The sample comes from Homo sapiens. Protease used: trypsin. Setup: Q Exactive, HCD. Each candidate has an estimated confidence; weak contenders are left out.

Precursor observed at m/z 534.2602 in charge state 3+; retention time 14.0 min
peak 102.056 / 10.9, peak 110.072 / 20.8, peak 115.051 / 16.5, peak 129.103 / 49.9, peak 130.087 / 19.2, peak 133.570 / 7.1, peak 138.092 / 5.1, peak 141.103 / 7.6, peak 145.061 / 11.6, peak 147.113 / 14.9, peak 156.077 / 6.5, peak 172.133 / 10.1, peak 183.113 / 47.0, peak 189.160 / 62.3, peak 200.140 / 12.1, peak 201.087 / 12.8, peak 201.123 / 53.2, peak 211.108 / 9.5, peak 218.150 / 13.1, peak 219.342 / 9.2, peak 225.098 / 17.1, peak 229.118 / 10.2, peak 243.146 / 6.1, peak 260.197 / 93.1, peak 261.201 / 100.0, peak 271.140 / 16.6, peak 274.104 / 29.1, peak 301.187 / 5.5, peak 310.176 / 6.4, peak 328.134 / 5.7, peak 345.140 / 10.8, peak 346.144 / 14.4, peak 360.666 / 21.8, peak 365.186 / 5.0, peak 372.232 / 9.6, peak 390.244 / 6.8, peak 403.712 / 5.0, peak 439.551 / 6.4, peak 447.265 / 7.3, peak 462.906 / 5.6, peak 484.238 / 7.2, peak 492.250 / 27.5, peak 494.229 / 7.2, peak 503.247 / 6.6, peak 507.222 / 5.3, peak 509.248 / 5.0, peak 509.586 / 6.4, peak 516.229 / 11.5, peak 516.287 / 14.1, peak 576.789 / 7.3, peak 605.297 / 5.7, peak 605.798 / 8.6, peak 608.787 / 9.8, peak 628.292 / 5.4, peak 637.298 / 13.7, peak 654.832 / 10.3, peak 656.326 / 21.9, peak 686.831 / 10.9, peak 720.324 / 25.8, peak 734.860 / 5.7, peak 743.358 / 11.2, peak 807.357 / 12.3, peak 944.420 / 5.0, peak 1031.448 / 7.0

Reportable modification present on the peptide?
Yes, the peptide carries a diglycine remnant of ubiquitin on K4 and oxidation on M11.

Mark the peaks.
a1 (102.056), imm(H) (110.072), y1-H2O (129.103), y1-NH3 (130.087), y1 (147.113), y2-H2O (200.140), a2 (201.123), b2-H2O (211.108), y2 (218.150), b2 (229.118), y3-CH4SO (301.187), b3-H2O (310.176), y6(2+) (360.666), y3 (365.186), y4 (494.229), y9-H2O(2+) (507.222), y9(2+) (516.229), y10-CH4SO(2+) (605.297), y10-H2O(2+) (628.292), y10(2+) (637.298), y11-CH4SO(2+) (654.832), y6-CH4SO (656.326), y11(2+) (686.831), y6 (720.324), y7-CH4SO (743.358), y7 (807.357), y8 (944.420), y9 (1031.448)

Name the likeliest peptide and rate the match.
EVVK[GG]SHSPEEM[Oxidation]AK
Confidence: very high

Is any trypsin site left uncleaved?
Zero missed sites.